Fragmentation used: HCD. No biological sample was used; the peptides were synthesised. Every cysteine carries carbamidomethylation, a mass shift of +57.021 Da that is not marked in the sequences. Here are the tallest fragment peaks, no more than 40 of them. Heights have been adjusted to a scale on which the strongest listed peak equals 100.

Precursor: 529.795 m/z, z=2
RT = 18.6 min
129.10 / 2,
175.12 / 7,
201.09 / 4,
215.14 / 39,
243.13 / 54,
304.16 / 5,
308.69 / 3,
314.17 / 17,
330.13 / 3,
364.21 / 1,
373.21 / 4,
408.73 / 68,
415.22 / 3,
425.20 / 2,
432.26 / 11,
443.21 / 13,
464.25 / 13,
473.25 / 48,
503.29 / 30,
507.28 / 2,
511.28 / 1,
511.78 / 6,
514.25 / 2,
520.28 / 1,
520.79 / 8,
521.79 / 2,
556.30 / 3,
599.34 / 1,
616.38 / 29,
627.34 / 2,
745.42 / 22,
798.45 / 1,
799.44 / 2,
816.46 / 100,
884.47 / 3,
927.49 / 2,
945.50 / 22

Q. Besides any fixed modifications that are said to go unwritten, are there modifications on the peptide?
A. No, there is none to report.

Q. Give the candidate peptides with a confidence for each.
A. IEAELAKER
Probability correct: 0.99

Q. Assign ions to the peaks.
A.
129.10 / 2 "?",
175.12 / 7 "y1+",
201.09 / 4 "internal-EA",
215.14 / 39 "a2+",
243.13 / 54 "b2+",
304.16 / 5 "y2+",
308.69 / 3 "y5++",
314.17 / 17 "b3+",
330.13 / 3 "internal-EAE",
364.21 / 1 "y6-H2O++",
373.21 / 4 "y6++",
408.73 / 68 "y7++",
415.22 / 3 "a4+",
425.20 / 2 "b4-H2O+",
432.26 / 11 "y3+",
443.21 / 13 "b4+",
464.25 / 13 "y8-H2O++",
473.25 / 48 "y8++",
503.29 / 30 "y4+",
507.28 / 2 "?",
511.28 / 1 "?",
511.78 / 6 "?",
514.25 / 2 "?",
520.28 / 1 "?",
520.79 / 8 "parent-H2O++",
521.79 / 2 "?",
556.30 / 3 "b5+",
599.34 / 1 "?",
616.38 / 29 "y5+",
627.34 / 2 "b6+",
745.42 / 22 "y6+",
798.45 / 1 "y7-H2O+",
799.44 / 2 "y7-NH3+",
816.46 / 100 "y7+",
884.47 / 3 "b8+",
927.49 / 2 "y8-H2O+",
945.50 / 22 "y8+"